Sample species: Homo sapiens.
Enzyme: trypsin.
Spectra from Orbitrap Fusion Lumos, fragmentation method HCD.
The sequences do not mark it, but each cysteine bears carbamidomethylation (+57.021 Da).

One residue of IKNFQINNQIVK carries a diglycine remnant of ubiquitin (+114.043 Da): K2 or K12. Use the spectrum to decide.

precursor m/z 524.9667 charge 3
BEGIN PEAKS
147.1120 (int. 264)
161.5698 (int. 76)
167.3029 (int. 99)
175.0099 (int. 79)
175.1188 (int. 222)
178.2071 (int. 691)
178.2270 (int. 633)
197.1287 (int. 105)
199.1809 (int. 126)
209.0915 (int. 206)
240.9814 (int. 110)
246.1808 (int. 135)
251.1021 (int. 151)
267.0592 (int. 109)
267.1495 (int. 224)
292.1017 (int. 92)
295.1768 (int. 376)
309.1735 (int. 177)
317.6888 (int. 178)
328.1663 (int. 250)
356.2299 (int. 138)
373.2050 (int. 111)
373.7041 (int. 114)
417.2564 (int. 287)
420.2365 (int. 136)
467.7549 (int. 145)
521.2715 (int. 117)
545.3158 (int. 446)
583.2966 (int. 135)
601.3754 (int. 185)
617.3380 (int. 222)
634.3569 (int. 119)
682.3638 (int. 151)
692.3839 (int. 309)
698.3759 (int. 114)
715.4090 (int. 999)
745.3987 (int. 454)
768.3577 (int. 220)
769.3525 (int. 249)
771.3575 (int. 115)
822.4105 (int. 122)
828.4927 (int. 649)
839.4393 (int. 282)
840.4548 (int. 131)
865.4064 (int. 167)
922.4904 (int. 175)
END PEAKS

The ions y1+ at 147.1120, b5+ at 745.3987 and y7+ at 828.4927 fit K2 and not K12. Site = K2; peptide = IK[GG]NFQINNQIVK.

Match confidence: very high, 99%
Peaks accounted for:
147.1120 → y1+
246.1808 → y2+
309.1735 → b4++
356.2299 → b2+
373.2050 → b5++
617.3380 → b4+
698.3759 → y6-NH3+
715.4090 → y6+
745.3987 → b5+
828.4927 → y7+